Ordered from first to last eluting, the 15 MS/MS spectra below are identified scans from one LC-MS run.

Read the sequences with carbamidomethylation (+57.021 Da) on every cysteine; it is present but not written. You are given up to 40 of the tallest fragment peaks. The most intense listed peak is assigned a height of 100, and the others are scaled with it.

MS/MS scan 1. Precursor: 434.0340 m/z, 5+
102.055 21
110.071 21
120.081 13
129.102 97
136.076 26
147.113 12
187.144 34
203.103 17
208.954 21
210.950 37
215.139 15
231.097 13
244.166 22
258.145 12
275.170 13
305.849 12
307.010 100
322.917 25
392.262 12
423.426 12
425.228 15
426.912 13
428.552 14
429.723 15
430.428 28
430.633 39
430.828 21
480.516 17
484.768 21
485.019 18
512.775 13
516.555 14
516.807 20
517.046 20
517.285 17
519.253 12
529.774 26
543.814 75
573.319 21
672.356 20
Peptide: TEKEKYEITEQRKIDQK
Assignment confidence: 90%
Elemental formula: C93H156N26O33
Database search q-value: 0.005
Residues the ladder does not order: T1-E2, K3-I8, T9-E10, Q11-D15
Assigned peaks:
- y1+, 147.113
- y2+, 275.170
- y7+++, 305.849
- y9++, 573.319
- b2+, 231.097
- y1-H2O+, 129.102
- y2-NH3+, 258.145
- a2+, 203.103
- parent-H2O^5, 430.428
- E immonium, 102.055
- Y immonium, 136.076
- parent-H2O^5 isotope, 430.633

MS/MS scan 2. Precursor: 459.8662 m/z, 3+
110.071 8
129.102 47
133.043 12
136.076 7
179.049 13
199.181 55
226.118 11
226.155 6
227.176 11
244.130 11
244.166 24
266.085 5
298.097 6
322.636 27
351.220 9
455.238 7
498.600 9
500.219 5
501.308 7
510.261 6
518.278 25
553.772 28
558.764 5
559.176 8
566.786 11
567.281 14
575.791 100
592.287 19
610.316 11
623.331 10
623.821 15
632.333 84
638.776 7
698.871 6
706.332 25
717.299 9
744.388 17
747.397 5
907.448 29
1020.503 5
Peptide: TCHCINGRLSC
Assignment confidence: 90%
Elemental formula: C52H88N20O18S3
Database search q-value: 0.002
Residues the ladder does not order: H3-C4, G7-R8
Assigned peaks:
- y1+, 179.049
- y2+, 266.085
- y5+, 592.287
- y6+, 706.332
- y9++, 558.764
- y10++, 638.776
- b4+, 559.176
- b8++, 500.219
- H immonium, 110.071
- C(cam) immonium, 133.043

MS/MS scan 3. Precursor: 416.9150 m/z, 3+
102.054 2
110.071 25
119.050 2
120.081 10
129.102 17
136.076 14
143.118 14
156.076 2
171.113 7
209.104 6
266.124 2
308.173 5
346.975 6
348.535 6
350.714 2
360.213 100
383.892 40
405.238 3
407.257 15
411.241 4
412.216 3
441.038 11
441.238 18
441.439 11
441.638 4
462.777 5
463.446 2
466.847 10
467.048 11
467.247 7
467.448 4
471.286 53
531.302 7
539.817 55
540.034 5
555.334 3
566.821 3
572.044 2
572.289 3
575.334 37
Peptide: VAHQLQALRRG
Assignment confidence: 99%
Elemental formula: C53H93N21O14
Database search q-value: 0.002
Residues the ladder does not order: Q6-G11
Assigned peaks:
- y6++, 350.714
- y7++, 407.257
- y8++, 471.286
- y9++, 539.817
- y9+++, 360.213
- y10++, 575.334
- y10+++, 383.892
- b2+, 171.113
- b3+, 308.173
- y5-NH3+, 555.334
- y8-NH3++, 462.777
- y10-NH3++, 566.821
- b5-H2O+, 531.302
- a2+, 143.118
- parent-NH3+++, 411.241
- internal AH, 209.104
- internal HQ, 266.124
- H immonium, 110.071

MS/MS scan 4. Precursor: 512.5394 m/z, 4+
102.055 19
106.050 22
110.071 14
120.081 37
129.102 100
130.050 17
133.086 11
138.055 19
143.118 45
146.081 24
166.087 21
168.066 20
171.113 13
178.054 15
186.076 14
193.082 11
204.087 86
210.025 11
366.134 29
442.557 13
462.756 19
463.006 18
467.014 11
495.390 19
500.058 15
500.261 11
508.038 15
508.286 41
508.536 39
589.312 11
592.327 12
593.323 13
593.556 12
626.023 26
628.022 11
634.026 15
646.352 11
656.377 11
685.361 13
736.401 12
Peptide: AVRTQEKEQIKTLNNKF
Assignment confidence: 90%
Elemental formula: C89H151N27O28
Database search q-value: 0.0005
Residues the ladder does not order: A1-V2, R3-E6, K7-I10, T12-K16
Assigned peaks:
- y1+, 166.087
- y6+, 736.401
- b2+, 171.113
- b6+, 685.361
- b10++, 592.327
- b11++, 656.377
- b16+++, 628.022
- b8-H2O++, 462.756
- a2+, 143.118
- parent-H2O++++, 508.038
- parent-NH3++++, 508.286
- E immonium, 102.055
- F immonium, 120.081
- parent-NH3++++ isotope, 508.536

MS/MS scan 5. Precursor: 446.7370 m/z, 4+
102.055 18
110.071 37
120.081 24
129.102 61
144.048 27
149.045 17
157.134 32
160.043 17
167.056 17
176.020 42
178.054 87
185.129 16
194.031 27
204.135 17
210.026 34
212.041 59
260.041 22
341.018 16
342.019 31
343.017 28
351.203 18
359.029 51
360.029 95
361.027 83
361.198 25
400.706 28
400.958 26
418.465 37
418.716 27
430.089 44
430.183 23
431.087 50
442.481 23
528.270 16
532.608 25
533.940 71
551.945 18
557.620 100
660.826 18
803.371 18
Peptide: IAHRFKDLGEEHFKG
Assignment confidence: 90%
Elemental formula: C81H122N24O22
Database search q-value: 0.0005
Residues the ladder does not order: H3-L8, G9-H12, K14-G15
Assigned peaks:
- y2+, 204.135
- y3+, 351.203
- y7+, 803.371
- y13+++, 533.940
- y13++++, 400.706
- y14+++, 557.620
- y14++++, 418.465
- b2+, 185.129
- a2+, 157.134
- parent-NH3++++, 442.481
- E immonium, 102.055
- H immonium, 110.071
- F immonium, 120.081
- y13++++ isotope, 400.958
- y14++++ isotope, 418.716

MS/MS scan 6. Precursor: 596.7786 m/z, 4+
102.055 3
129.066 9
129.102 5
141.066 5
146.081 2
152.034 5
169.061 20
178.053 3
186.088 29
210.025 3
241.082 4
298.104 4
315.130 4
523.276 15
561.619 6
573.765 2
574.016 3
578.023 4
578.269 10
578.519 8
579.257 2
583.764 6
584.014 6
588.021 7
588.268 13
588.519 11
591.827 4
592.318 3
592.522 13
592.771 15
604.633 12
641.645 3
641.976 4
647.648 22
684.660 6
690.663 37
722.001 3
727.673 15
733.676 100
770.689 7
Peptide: GQEEEEDNRDSSMKLSFRAR
Assignment confidence: 90%
Elemental formula: C95H154N32O38S
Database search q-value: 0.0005
Residues the ladder does not order: G1-Q2, N8-D10, S11-R20
Assigned peaks:
- y10++, 591.827
- y13+++, 523.276
- y14+++, 561.619
- y15+++, 604.633
- y16+++, 647.648
- y17+++, 690.663
- y18+++, 733.676
- b2+, 186.088
- b3+, 315.130
- b2-NH3+, 169.061
- b3-NH3+, 298.104
- parent-NH3++++, 592.522
- E immonium, 102.055
- parent-NH3++++ isotope, 592.771

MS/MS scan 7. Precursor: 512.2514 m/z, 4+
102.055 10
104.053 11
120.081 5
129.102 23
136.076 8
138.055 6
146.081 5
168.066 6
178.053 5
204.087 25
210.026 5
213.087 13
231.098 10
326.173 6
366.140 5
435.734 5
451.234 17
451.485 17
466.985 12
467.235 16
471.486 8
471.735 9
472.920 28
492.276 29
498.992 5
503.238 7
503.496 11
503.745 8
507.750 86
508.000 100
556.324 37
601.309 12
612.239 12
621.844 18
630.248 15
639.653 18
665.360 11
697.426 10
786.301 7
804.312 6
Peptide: EDNRDSSMKLSFRARAY
Assignment confidence: 99%
Elemental formula: C85H136N28O29S
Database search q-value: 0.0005
Residues the ladder does not order: N3-D5, S11-Y17
Assigned peaks:
- y7++, 435.734
- y8++, 492.276
- y9++, 556.324
- y10++, 621.844
- y11++, 665.360
- y12+++, 472.920
- y15+++, 601.309
- y15++++, 451.234
- y16+++, 639.653
- b5+, 630.248
- b7+, 804.312
- b5-H2O+, 612.239
- b7-H2O+, 786.301
- a1+, 102.055
- parent-H2O++++, 507.750
- parent-NH3++++, 508.000
- M immonium, 104.053
- F immonium, 120.081
- Y immonium, 136.076
- y15++++ isotope, 451.485

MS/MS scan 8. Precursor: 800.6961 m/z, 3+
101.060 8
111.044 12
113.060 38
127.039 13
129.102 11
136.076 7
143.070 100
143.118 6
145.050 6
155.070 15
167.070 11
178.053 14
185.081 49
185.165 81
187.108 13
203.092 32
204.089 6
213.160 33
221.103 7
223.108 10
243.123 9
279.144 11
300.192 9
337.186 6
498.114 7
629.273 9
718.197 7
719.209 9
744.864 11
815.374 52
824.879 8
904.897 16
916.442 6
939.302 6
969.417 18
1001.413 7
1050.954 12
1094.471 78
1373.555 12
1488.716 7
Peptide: VISYECCPGYEKVPGEKGCPA
Assignment confidence: 90%
Elemental formula: C103H158N26O34S3
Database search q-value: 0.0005
Residues the ladder does not order: V1-I2, P8-V13, P14-C19, P20-A21
Assigned peaks:
- y2+, 187.108
- y8+, 815.374
- y14+, 1488.716
- y14++, 744.864
- y15++, 824.879
- y16++, 904.897
- y17++, 969.417
- y18++, 1050.954
- y19++, 1094.471
- b2+, 213.160
- b3+, 300.192
- a2+, 185.165
- internal PGEKGC, 629.273
- Y immonium, 136.076

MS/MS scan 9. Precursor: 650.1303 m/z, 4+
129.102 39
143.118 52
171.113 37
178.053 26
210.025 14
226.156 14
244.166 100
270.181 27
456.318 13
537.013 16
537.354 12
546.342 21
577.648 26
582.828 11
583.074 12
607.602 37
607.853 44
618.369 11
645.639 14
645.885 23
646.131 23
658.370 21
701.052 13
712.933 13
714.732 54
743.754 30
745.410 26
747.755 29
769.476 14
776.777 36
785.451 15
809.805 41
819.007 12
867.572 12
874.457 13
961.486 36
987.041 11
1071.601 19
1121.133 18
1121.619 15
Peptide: AVVVKKIETRDGKLVSESSDVLPK
Assignment confidence: 99%
Elemental formula: C114H201N31O37
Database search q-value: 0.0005
Residues the ladder does not order: A1-V2, I7-E8, T9-K13, S18-D20, P23-K24
Assigned peaks:
- y2+, 244.166
- y4+, 456.318
- y7+, 745.410
- y8+, 874.457
- y9+, 961.486
- y16+++, 577.648
- y18++, 987.041
- y19+++, 701.052
- y20+++, 743.754
- y21+++, 776.777
- y22+++, 809.805
- y22++++, 607.602
- b2+, 171.113
- b3+, 270.181
- b8+, 867.572
- b13++, 712.933
- b14++, 769.476
- b15++, 819.007
- b15+++, 546.342
- b17+++, 618.369
- b20++, 1071.601
- b20+++, 714.732
- b21++, 1121.133
- b21+++, 747.755
- b22+++, 785.451
- y1-H2O+, 129.102
- y2-H2O+, 226.156
- a2+, 143.118
- y22++++ isotope, 607.853

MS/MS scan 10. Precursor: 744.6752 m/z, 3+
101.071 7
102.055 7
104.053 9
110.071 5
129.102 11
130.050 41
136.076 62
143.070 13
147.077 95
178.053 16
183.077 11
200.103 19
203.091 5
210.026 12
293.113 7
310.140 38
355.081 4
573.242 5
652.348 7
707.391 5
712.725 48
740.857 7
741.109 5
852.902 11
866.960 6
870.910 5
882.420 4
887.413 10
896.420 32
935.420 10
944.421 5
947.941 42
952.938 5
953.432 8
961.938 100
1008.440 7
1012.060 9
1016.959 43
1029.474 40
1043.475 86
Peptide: AQYEDIANRSRAEAESMYQ
Assignment confidence: 90%
Elemental formula: C92H142N28O35S
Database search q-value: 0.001
Residues the ladder does not order: A1-Q2, D5-E15
Assigned peaks:
- y1+, 147.077
- y2+, 310.140
- y15++, 870.910
- y16++, 935.420
- y17++, 1016.959
- b2+, 200.103
- b15++, 852.902
- b16++, 896.420
- b17++, 961.938
- b18++, 1043.475
- y1-NH3+, 130.050
- y2-NH3+, 293.113
- y17-NH3++, 1008.440
- b2-NH3+, 183.077
- b16-H2O++, 887.413
- b17-H2O++, 952.938
- b17-NH3++, 953.432
- Q immonium, 101.071
- E immonium, 102.055
- M immonium, 104.053
- Y immonium, 136.076

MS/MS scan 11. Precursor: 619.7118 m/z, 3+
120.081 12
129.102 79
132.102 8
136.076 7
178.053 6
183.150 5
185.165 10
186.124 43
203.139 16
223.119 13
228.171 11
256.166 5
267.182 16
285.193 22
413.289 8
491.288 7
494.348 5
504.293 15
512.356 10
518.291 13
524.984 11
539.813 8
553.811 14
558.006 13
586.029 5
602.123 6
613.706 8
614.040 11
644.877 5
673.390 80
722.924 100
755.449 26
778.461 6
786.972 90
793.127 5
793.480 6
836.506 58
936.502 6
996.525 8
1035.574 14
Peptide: GKVKVGVNGFGRIGRLVT
Assignment confidence: 90%
Elemental formula: C83H145N27O21
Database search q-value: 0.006
Residues the ladder does not order: G1-K2, V7-T18
Assigned peaks:
- y12++, 644.877
- y13++, 673.390
- y14++, 722.924
- y15++, 786.972
- y15+++, 524.984
- y16++, 836.506
- y16+++, 558.006
- b2+, 186.124
- b3+, 285.193
- b4+, 413.289
- b5+, 512.356
- y15-NH3++, 778.461
- b3-H2O+, 267.182
- b5-H2O+, 494.348
- parent-H2O+++, 613.706
- parent-NH3+++, 614.040
- internal KV, 228.171
- internal VGV, 256.166
- F immonium, 120.081

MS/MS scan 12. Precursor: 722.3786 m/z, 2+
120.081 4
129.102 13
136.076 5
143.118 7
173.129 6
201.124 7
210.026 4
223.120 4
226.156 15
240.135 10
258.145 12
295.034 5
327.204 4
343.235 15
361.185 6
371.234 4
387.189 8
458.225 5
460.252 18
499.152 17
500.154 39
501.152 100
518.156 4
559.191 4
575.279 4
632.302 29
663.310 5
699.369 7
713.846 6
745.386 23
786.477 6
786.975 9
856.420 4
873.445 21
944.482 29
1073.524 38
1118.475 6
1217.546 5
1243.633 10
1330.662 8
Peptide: ISGIEAQLGDVRAD
Assignment confidence: 99%
Elemental formula: C60H102N18O23
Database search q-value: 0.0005
Residues the ladder does not order: R12-D14
Assigned peaks:
- y3+, 361.185
- y4+, 460.252
- y5+, 575.279
- y6+, 632.302
- y7+, 745.386
- y8+, 873.445
- y9+, 944.482
- y10+, 1073.524
- y12+, 1243.633
- y13+, 1330.662
- b2+, 201.124
- b3+, 258.145
- b4+, 371.234
- b7+, 699.369
- y8-NH3+, 856.420
- b3-H2O+, 240.135
- a2+, 173.129
- a4+, 343.235
- internal SGIE, 387.189

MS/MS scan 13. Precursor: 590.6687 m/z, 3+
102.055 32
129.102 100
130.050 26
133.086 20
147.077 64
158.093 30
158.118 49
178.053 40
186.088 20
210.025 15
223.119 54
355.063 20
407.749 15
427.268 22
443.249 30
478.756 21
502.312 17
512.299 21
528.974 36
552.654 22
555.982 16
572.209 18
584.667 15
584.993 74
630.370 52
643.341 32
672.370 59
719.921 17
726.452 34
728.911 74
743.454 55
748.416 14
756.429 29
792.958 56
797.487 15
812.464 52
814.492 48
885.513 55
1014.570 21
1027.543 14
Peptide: NAKLSELEAALQRAKQ
Assignment confidence: 99%
Elemental formula: C75H132N24O25
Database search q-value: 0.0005
Residues the ladder does not order: S5-E6, E8-A9, R13-A14
Assigned peaks:
- y1+, 147.077
- y4+, 502.312
- y5+, 630.370
- y6+, 743.454
- y7+, 814.492
- y7++, 407.749
- y9+, 1014.570
- y12++, 672.370
- y13++, 728.911
- y14++, 792.958
- y14+++, 528.974
- y15+++, 552.654
- b2+, 186.088
- b4+, 427.268
- b6+, 643.341
- b7+, 756.429
- b9++, 478.756
- b10+, 1027.543
- b14++, 748.416
- b15++, 812.464
- y1-NH3+, 130.050
- a2+, 158.093
- parent-H2O+++, 584.667
- parent-NH3+++, 584.993
- internal LSEL, 443.249
- E immonium, 102.055

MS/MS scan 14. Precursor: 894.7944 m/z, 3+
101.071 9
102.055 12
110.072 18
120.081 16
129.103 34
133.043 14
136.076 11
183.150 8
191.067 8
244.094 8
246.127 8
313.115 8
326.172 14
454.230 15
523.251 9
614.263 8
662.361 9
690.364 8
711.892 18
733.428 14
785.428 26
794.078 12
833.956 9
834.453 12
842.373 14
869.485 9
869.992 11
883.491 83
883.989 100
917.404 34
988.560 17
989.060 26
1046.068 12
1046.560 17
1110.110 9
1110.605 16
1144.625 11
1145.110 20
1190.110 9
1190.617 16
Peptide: FSKSLGLPENHIVFPVPIDQCIDG
Assignment confidence: 90%
Elemental formula: C122H188N30O36S
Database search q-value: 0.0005
Residues the ladder does not order: F1-L7, P8-I12, P17-I18, D23-G24
Assigned peaks:
- y2+, 191.067
- y8+, 917.404
- b7+, 733.428
- b12++, 662.361
- b13++, 711.892
- b14++, 785.428
- b15++, 833.956
- b16++, 883.491
- b18++, 988.560
- b19++, 1046.068
- b20++, 1110.110
- b21++, 1190.110
- internal PID, 326.172
- internal LPEN, 454.230
- internal PIDQC, 614.263
- internal PENHIV, 690.364
- Q immonium, 101.071
- E immonium, 102.055
- H immonium, 110.072
- F immonium, 120.081
- C(cam) immonium, 133.043
- b15++ isotope, 834.453
- b16++ isotope, 883.989
- b18++ isotope, 989.060
- b20++ isotope, 1110.605
- b21++ isotope, 1190.617

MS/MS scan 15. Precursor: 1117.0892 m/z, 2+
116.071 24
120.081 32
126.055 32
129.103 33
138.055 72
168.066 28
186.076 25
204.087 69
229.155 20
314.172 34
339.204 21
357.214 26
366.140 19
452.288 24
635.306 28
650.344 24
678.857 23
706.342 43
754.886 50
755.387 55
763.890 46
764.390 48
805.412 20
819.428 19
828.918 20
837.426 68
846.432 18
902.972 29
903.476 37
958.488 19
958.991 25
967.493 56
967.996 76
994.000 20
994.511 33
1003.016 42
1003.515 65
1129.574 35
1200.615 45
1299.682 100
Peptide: AALTIDEKGTEAVGSTFLEAIP
Assignment confidence: 90%
Elemental formula: C99H161N23O35
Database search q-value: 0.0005
Residues the ladder does not order: A1-T4, I5-E11, S15-F17
Assigned peaks:
- y1+, 116.071
- y2+, 229.155
- b4+, 357.214
- b11+, 1129.574
- b12+, 1200.615
- b13+, 1299.682
- b13++, 650.344
- b14++, 678.857
- b17++, 846.432
- b18++, 902.972
- b19++, 967.493
- b20++, 1003.016
- b4-H2O+, 339.204
- b5-H2O+, 452.288
- b16-H2O++, 763.890
- b16-NH3++, 764.390
- b17-H2O++, 837.426
- b19-H2O++, 958.488
- b20-H2O++, 994.000
- internal LEA, 314.172
- F immonium, 120.081
- b18++ isotope, 903.476
- b19-H2O++ isotope, 958.991
- b19++ isotope, 967.996
- b20++ isotope, 1003.515

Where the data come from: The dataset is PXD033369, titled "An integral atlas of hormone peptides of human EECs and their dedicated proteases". Sample source (organism): Homo sapiens. Sample conditions: genotype: wild type. Keep in mind that nobody digested this sample with a protease before measuring it. Acquisition instrument: Orbitrap Exploris 480.